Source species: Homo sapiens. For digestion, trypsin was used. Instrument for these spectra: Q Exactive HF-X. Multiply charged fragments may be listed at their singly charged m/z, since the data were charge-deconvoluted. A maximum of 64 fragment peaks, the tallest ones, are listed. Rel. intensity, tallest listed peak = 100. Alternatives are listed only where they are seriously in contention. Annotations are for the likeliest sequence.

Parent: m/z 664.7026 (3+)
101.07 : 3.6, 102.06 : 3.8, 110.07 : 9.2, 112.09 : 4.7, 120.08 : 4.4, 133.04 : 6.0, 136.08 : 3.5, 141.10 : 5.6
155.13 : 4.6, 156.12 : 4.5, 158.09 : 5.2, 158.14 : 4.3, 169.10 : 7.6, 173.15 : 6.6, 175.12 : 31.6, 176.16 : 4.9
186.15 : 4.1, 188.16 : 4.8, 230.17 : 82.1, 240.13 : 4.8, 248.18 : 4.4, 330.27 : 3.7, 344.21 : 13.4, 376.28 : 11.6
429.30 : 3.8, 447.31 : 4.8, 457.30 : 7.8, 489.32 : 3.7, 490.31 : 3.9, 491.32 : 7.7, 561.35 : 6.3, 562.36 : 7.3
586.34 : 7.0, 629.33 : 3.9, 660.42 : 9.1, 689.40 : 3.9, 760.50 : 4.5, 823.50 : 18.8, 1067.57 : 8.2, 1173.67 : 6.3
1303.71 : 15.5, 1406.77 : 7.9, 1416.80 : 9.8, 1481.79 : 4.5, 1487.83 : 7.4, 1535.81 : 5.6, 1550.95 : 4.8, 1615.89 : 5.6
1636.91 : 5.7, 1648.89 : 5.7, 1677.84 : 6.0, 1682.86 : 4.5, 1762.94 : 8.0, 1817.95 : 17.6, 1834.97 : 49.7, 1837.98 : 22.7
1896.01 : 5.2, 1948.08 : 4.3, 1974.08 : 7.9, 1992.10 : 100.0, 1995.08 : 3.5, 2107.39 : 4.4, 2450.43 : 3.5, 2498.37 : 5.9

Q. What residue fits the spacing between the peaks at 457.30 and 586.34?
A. Observed difference: 129.04. Matching residue: glutamine (Q) with deamidation. Residue mass: 129.04.

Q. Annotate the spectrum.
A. 1992.10 precursor | 230.17 whole tag | 175.12 y1 | 1303.71 b7 | 344.21 b1 | 1416.80 b8 | 1406.77 y10 | 457.30 b2 | 1487.83 b9 | 586.34 b3 | 133.04 imm C(cam) | 1648.89 y12 | 1615.89 b10 | 1535.81 y11 | 158.09 y1-NH3 | 112.09 imm R-NH3 | 689.40 y6 | 102.06 imm E | 429.30 a2 | 101.07 imm Q

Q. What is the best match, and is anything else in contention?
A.
1. [TMT6plex]-NIQ[Deamidated]AC[Carbamidomethyl]K[TMT6plex]ELAQTTR (confident, 99%)

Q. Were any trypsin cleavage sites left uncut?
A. 1, C-terminal to K6.